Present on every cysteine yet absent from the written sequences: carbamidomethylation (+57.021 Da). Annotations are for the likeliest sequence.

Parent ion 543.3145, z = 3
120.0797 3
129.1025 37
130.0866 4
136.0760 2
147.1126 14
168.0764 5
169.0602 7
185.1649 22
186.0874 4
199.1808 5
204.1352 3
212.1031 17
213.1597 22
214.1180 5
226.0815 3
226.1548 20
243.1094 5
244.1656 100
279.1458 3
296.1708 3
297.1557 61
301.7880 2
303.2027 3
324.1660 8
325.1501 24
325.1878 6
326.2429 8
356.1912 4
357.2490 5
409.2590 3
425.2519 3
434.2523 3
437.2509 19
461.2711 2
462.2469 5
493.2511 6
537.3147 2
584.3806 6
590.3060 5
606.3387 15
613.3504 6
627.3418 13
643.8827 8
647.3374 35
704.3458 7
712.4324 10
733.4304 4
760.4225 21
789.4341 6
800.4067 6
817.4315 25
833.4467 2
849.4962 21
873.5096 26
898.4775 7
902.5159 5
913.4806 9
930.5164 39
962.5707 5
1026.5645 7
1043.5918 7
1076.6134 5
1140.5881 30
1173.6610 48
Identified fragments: 244.17 y2, 1173.66 y10, 129.10 y1-H2O, 1140.59 b11-H2O, 325.15 b4-NH3, 185.16 internal VL-CO, 213.16 internal VL, 849.50 y7, 226.15 y2-H2O, 437.25 b5-H2O, 212.10 internal PN, 147.11 y1, 627.34 b12-H2O^2, 712.43 y6, 643.88 y11^2, 324.17 b4-H2O, 1026.56 b10-H2O, 898.48 b9-H2O, 704.35 internal PNIHQN, 169.06 b2-NH3, 325.19 internal LPN, 493.25 internal NIHQ, 584.38 y5, 168.08 b2-H2O, 590.31 internal PNIHQ, 214.12 internal GGV, 962.57 y8, 357.25 y3, 243.11 b3, 1076.61 y9, 462.25 internal PNIH, 130.09 y1-NH3, 356.19 internal QNL, 186.09 b2, 425.25 y7^2, 226.08 b3-NH3, 537.31 p-H2O^3
Putative peptide: QGGVLPNIHQNLLPK [very strong]
Chemical formula: C73H122N22O20; Calculated mass: 1626.9206 Da; Precursor neutral mass: 1626.922 Da; Peptide ends: one end was not made by the enzyme; Residues whose order the peaks leave open: Q1-G2, N11-L12

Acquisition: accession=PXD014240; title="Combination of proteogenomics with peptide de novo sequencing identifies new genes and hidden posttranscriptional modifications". The biological source of the sample is Sordaria macrospora. The sample: strain: R19027 (wild type); genotype: wild type; genome: PRJNA391581; material: mycelium; time: 7 days; medium: BMM liquid medium; method: trypsin digestion, pH 8. The proteins underwent trypsin digestion.